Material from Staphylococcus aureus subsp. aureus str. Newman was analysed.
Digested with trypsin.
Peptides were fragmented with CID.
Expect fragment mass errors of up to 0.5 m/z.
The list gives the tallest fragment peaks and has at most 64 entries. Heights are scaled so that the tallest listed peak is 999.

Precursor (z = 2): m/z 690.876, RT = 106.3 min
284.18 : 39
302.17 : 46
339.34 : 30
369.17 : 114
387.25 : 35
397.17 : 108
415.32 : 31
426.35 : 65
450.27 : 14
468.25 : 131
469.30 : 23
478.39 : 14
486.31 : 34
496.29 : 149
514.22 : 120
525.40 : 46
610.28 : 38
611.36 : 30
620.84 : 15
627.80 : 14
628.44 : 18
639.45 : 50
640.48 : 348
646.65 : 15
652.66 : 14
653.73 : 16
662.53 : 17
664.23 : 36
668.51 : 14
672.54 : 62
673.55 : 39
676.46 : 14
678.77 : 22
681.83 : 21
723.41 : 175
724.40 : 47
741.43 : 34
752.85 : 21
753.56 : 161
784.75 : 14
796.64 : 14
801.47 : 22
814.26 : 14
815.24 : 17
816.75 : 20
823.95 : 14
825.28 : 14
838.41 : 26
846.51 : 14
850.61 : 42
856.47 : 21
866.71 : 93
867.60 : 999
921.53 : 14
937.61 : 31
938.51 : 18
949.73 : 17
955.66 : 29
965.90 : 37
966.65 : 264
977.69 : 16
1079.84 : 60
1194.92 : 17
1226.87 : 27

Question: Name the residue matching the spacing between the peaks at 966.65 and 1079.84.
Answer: Spacing 113.19 -> leucine or isoleucine (L/I), residue mass 113.08.

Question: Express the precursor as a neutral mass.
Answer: The calculation (m/z − 1.00728) × 2 returns 1379.737 Da.

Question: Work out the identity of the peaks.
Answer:
- 339.34: y3
- 426.35: y4
- 525.40: y5
- 640.48: y6
- 753.56: y7
- 867.60: y8
- 966.65: y9
- 1079.84: y10
- 302.17: b3
- 415.32: b4
- 514.22: b5
- 741.43: b7
- 856.47: b8
- 955.66: b9
- 850.61: y8-NH3
- 284.18: b3-H2O
- 397.17: b4-H2O
- 496.29: b5-H2O
- 610.28: b6-H2O
- 723.41: b7-H2O
- 838.41: b8-H2O
- 937.61: b9-H2O
- 387.25: a4
- 486.31: a5

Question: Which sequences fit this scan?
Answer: EGDLVNIDVSALK(+8)
Confidence in the match: very strong